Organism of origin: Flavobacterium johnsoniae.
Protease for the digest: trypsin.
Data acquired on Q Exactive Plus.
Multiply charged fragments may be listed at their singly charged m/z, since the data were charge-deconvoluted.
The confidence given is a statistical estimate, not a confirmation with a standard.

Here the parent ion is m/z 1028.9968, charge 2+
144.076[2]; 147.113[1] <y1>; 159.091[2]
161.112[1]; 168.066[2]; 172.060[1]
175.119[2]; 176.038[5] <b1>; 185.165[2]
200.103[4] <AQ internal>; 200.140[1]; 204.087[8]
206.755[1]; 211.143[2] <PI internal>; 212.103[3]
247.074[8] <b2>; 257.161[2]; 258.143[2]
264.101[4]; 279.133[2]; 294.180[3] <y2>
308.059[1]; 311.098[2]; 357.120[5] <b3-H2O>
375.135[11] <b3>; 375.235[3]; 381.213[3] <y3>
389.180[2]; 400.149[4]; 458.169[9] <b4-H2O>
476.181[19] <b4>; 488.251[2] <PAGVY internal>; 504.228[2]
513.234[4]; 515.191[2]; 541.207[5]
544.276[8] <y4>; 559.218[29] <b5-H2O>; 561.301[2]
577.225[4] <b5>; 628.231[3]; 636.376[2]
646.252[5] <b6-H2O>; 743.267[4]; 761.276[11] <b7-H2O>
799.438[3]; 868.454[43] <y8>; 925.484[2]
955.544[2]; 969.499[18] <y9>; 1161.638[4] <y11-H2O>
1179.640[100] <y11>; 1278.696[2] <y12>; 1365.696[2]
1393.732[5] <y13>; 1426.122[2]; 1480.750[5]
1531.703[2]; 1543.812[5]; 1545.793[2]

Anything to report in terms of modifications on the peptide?
Yes, as follows: formylation on the N-terminus and oxidation on M1.

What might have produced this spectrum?
[+27.9949]-M[+15.9949]AQTTSDVPITPAGVYSFK (prob. 0.90)